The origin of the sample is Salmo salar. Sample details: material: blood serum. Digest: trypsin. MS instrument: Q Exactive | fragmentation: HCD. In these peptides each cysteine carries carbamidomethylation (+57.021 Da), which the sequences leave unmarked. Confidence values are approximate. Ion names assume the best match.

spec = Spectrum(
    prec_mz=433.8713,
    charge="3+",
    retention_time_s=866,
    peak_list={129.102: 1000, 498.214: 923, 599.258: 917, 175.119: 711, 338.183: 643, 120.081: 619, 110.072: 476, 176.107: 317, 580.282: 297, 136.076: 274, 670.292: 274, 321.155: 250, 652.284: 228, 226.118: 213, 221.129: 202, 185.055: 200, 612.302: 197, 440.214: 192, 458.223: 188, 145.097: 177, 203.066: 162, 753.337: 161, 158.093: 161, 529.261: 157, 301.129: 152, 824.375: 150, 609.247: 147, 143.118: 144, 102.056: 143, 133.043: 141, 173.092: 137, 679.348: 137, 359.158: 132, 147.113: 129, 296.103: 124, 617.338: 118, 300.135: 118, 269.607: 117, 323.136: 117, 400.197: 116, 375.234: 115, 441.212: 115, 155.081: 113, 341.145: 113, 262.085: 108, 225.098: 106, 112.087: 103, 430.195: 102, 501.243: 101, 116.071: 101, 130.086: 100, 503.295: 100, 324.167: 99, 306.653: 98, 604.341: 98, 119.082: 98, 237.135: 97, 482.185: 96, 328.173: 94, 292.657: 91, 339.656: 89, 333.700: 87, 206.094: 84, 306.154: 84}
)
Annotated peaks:
175.119 → y1 +R
338.183 → y2 +Y
498.214 → y3 +C
599.258 → y4 +T
300.135 → y4++
670.292 → y5 +A
359.158 → b3 +DDK
458.223 → b4 +V
529.261 → b5 +A
158.093 → y1-NH3
321.155 → y2-NH3
652.284 → y5-H2O
753.337 → y6-H2O
824.375 → y7-H2O
341.145 → b3-H2O
440.214 → b4-H2O
612.302 → b6-H2O
306.653 → b6-H2O++
203.066 → a2
145.097 → internal AT-CO
155.081 → internal AT-H2O
173.092 → internal AT
262.085 → internal TC
112.087 → Imm-R-NH3
133.043 → Imm-C(cam)
136.076 → Imm-Y
First choice: DDKVATATCYR
Confidence: 0.99
Modifications: only the fixed ones
Chemical formula: C53H86N16O20S
Monoisotopic mass: 1298.5925 Da
Protein match: LOW QUALITY PROTEIN: complement factor I (cfi, A0ABM3EF61)
Position in protein: 296-306
Taxon: Salmo salar
Measured neutral mass: 1298.592 Da
Stretches of unproven order: D1-K3